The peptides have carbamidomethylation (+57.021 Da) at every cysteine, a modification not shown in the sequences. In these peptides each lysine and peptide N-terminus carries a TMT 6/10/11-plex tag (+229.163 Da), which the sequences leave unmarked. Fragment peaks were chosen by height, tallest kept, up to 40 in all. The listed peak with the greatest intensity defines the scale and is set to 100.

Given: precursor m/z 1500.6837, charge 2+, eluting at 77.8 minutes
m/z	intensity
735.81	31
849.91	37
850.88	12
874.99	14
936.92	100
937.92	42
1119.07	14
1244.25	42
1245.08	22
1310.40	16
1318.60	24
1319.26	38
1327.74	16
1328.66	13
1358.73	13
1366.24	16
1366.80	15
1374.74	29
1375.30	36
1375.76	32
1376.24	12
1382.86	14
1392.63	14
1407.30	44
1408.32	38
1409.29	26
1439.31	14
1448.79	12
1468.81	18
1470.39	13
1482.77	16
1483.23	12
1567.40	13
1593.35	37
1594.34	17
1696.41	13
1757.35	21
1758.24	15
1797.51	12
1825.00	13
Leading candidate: CCSVNSPPLYCNSEIDAEINTLQS
Confidence: 0.70
Close rivals: none close
Matched peaks:
735.81	31	n/a
849.91	37	b5
850.88	12	b5+i
874.99	14	y8
936.92	100	b6
937.92	42	b6+i
1119.07	14	n/a
1244.25	42	b9
1245.08	22	b9+i
1310.40	16	n/a
1318.60	24	n/a
1319.26	38	y12
1327.74	16	n/a
1328.66	13	n/a
1358.73	13	n/a
1366.24	16	n/a
1366.80	15	n/a
1374.74	29	n/a
1375.30	36	n/a
1375.76	32	n/a
1376.24	12	n/a
1382.86	14	n/a
1392.63	14	n/a
1407.30	44	b10
1408.32	38	b10+i
1409.29	26	n/a
1439.31	14	n/a
1448.79	12	n/a
1468.81	18	n/a
1470.39	13	n/a
1482.77	16	n/a
1483.23	12	n/a
1567.40	13	b11
1593.35	37	y14
1594.34	17	y14+i
1696.41	13	n/a
1757.35	21	n/a
1758.24	15	n/a
1797.51	12	n/a
1825.00	13	n/a

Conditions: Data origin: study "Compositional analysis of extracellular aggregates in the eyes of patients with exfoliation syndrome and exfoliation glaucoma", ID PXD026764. The analysed material came from Homo sapiens. Experimental condition: material: lens capsule; fraction: 17% acetonitrile elution step. Enzyme: trypsin. Instrument: Orbitrap Fusion (fragmentation by CID). The fragment scans are low resolution (about ±0.5 m/z).